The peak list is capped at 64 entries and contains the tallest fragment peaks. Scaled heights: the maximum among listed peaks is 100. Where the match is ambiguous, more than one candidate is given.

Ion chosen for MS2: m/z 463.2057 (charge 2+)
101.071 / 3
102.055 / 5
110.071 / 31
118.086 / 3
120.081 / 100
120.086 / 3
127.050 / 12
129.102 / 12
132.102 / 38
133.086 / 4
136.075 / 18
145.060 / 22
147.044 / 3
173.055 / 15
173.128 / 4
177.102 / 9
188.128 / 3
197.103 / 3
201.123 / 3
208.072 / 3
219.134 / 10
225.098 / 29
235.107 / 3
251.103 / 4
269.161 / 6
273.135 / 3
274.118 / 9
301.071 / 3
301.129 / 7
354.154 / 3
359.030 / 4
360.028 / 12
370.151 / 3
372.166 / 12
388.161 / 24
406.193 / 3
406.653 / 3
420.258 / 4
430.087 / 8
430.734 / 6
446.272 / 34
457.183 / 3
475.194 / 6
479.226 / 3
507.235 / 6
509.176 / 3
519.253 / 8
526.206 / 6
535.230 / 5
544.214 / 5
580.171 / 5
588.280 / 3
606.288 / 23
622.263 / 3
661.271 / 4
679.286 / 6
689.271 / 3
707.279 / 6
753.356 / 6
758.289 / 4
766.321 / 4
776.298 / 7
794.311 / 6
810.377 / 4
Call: DGFSHYSL, 0.99
Modified residues: none | Elemental formula: C42H56N10O14 | Calculated monoisotopic mass: 924.3977 Da | Error: -1.0 ppm | Bonds covered: 7 of 7 | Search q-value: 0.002 | Protein match: Calsyntenin-3 (CLSTN3, Q9BQT9) | Organism: Homo sapiens | Neutral mass: 924.397 Da | Residues the ladder does not order: none
Interpreted peaks:
110.071  immonium H
120.081  immonium F
132.102  y1
136.075  immonium Y
145.060  a2
173.055  b2
197.103  int(SH-CO)
201.123  y2-H2O
219.134  y2
225.098  int(SH)
235.107  int(FS)
251.103  int(YS)
273.135  int(HY-CO)
301.129  int(HY)
354.154  int(FSH-H2O)
370.151  int(SHY-H2O)
372.166  int(FSH)
388.161  int(SHY)
475.194  int(SHYS)
519.253  y4
526.206  b5-H2O
535.230  int(FSHY)
544.214  b5
588.280  y5-H2O
606.288  y5
679.286  a6
689.271  b6-H2O
707.279  b6
753.356  y6
776.298  b7-H2O
794.311  b7
810.377  y7

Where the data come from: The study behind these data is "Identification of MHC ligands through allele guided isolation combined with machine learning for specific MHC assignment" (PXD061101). Sample organism: Homo sapiens. The study tests how the acetonitrile concentration used to elute MHC class I ligands from C18 cartridges changes which ligands are recovered, including modified peptides and allele-specific ligands. Immunoprecipitated MHC eluates from one cell line lysate were split and eluted with 5%, 20%, 35%, 50% acetonitrile or a sequential mix. The data also support a new MHC class I ligand prediction algorithm. The sample: strain: LP-1; material: cell line MHC class I immunopeptides; extract: 20% acetonitrile C18 elution. Undigested sample; no protease applied. Fragmentation: HCD; instrument: Q Exactive.